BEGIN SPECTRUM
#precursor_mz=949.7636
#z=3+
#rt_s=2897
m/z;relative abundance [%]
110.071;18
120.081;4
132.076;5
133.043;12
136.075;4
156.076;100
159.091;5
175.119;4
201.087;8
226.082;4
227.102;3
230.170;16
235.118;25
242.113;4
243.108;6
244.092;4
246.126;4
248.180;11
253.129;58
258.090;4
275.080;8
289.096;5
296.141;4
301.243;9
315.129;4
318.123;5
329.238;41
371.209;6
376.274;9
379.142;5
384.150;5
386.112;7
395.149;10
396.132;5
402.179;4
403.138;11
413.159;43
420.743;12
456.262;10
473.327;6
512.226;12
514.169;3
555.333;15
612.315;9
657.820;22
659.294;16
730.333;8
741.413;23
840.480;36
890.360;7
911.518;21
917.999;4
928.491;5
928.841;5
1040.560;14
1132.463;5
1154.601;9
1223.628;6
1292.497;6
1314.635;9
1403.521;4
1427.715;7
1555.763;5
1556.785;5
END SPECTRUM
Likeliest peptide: [TMT6plex]-VPEWVAENC[Carbamidomethyl]IQC[Carbamidomethyl]NQC[Carbamidomethyl]AFVC[Carbamidomethyl]PH
Confidence in the match: 0.99
Next best: none found
Precursor mass error: +3.2 ppm | Source protein: Pyruvate:ferredoxin oxidoreductase (nifJ, A0ABX6NC80) | Residues: 678-698 | Neutral mass: 2846.269 Da | Order not shown by the fragments: P2-E3, N13-Q14
Fragment matches:
| m/z | ion |
|---|---|
| 156.076 | y1+ |
| 253.129 | y2+ |
| 413.159 | y3+ |
| 512.226 | y4+ |
| 659.294 | y5+ |
| 730.333 | y6+ |
| 890.360 | y7+ |
| 1132.463 | y9+ |
| 1292.497 | y10+ |
| 329.238 | b1+ |
| 555.333 | b3+ |
| 741.413 | b4+ |
| 840.480 | b5+ |
| 911.518 | b6+ |
| 1040.560 | b7+ |
| 1154.601 | b8+ |
| 1314.635 | b9+ |
| 1427.715 | b10+ |
| 1555.763 | b11+ |
| 235.118 | y2-H2O+ |
| 395.149 | y3-H2O+ |
| 1403.521 | y11-NH3+ |
| 301.243 | a1+ |
| 201.087 | internal-AE |
| 226.082 | internal-EN-H2O |
| 227.102 | internal-PE |
| 243.108 | internal-NQ |
| 244.092 | internal-EN |
| 258.090 | internal-C[Carbamidomethyl]P |
| 275.080 | internal-NC[Carbamidomethyl] |
| 289.096 | internal-QC[Carbamidomethyl] |
| 315.129 | internal-AEN |
| 379.142 | internal-C[Carbamidomethyl]AF |
| 402.179 | internal-C[Carbamidomethyl]IQ |
| 403.138 | internal-QC[Carbamidomethyl]N |
| 110.071 | imm(H) |
| 120.081 | imm(F) |
| 133.043 | imm(C(cam)) |
| 159.091 | imm(W) |
| 230.170 | cleaved tag |

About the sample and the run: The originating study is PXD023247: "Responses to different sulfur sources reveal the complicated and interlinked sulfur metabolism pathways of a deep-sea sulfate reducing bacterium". Sampled organism(s): Oceanidesulfovibrio marinus. Experimental condition: run type: fraction series; strain: CS1; material: cells. Digestion: trypsin. Data were collected with HCD fragmentation on Q Exactive Plus.